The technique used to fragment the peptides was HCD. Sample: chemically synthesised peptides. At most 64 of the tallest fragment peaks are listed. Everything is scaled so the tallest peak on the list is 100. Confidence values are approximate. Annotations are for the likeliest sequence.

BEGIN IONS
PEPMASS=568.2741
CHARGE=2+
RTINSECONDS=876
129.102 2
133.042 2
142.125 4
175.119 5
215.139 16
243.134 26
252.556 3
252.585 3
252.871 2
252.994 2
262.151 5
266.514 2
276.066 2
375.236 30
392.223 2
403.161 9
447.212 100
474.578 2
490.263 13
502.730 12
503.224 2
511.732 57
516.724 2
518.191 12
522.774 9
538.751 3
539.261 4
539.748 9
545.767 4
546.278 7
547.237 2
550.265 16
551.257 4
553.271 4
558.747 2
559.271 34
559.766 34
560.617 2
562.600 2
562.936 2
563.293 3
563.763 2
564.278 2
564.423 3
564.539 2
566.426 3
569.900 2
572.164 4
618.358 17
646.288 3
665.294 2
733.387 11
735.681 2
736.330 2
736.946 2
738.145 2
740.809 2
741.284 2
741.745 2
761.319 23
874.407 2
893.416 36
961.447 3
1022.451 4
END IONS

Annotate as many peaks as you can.
133.04 imm. C(cam); 175.12 y1; 215.14 a2; 243.13 b2; 262.15 y2; 276.07 int. C[Carbamidomethyl]D; 375.24 y3; 403.16 b3; 447.21 y7++; 490.26 y4; 502.73 y8-H2O++; 503.22 y8-NH3++; 511.73 y8++; 518.19 b4; 559.27 p-H2O++; 559.77 p-NH3++; 618.36 y5; 646.29 b5; 733.39 y6; 761.32 b6; 874.41 b7; 893.42 y7; 1022.45 y8

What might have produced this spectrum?
IEC[Carbamidomethyl]DKDLSR, probability 99%

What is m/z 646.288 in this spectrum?
Ion b5 is the peak at m/z 646.288: the first 5 residues (IECDK), charge 1+.

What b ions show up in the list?
b2, b3, b4, b5, b6 and b7.

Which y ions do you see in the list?
y1, y2, y3, y4, y5, y6, y7 and y8.

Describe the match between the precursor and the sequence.
Theoretical m/z 568.2742; mass error -0.2 ppm.